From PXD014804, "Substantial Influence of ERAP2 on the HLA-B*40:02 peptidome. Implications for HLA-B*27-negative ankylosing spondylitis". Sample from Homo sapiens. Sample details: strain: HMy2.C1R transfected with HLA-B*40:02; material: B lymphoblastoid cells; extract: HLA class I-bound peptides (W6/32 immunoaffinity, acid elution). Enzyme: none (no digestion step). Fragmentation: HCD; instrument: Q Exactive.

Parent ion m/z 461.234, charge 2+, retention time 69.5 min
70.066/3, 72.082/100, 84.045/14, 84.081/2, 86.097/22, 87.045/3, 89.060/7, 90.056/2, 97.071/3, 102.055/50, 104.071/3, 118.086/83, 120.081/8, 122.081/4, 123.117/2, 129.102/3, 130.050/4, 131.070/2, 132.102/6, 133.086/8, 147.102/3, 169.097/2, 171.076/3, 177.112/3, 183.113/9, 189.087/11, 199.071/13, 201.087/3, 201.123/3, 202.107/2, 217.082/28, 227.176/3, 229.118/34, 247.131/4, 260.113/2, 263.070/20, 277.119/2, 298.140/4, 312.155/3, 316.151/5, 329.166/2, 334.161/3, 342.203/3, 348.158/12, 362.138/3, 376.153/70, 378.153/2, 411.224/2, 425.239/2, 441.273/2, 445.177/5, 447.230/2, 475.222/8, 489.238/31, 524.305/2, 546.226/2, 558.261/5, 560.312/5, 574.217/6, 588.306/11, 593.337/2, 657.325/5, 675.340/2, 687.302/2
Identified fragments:
y1	118.086
y2	247.131
y3	334.161
b2	263.070
b3	376.153
b4	489.238
b5	588.306
b6	675.340
y2-H2O	229.118
y3-H2O	316.151
b2-CH4SO	199.071
b3-CH4SO	312.155
b4-CH4SO	425.239
b5-CH4SO	524.305
b6-H2O	657.325
a3	348.158
a5	560.312
internal-SE-CO	189.087
internal-SE	217.082
internal-II	227.176
internal-DII	342.203
internal-DIIV	441.273
imm V	72.082
imm E-H2O	84.045
imm L/I	86.097
imm E	102.055
Sequence: M(+15.99)DIIVSEV
Confidence: 0.99
Modifications: oxidation on M1
Share of listed intensity explained: 79%
Cleavages seen: 6 of 7
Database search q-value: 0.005
Source protein: DNA-directed RNA polymerase II subunit RPB2 (POLR2B, P30876)
Organism: Homo sapiens